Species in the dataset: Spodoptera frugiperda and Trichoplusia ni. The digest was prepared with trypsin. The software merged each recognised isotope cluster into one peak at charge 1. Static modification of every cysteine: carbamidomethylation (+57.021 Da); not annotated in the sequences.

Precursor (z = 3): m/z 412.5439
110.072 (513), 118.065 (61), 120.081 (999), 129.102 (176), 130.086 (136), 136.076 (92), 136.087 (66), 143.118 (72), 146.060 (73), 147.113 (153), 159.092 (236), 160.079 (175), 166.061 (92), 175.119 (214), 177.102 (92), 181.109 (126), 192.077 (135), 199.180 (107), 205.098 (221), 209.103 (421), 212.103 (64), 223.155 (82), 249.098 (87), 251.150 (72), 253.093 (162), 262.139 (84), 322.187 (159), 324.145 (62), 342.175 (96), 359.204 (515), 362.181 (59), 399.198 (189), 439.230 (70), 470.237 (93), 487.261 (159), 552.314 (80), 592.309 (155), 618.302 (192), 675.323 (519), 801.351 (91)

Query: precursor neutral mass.
The calculation (m/z − 1.00728) × 3 returns 1234.610 Da.

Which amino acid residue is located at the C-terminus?
Lysine, symbol K.

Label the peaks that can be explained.
110.072	imm H
129.102	y1-H2O
130.086	y1-NH3
147.113	y1
159.092	imm W
181.109	a2
209.103	b2
262.139	y2
322.187	b3
399.198	y3
801.351	y6

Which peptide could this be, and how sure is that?
AHIIDTWHDK
Posterior probability: 99%

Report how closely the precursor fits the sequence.
Referenced to the computed m/z of 412.5438, the error is +0.3 ppm.

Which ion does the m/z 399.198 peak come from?
The annotation at m/z 399.198 is y3, which stands for the last 3 residues (HDK), charge 1+.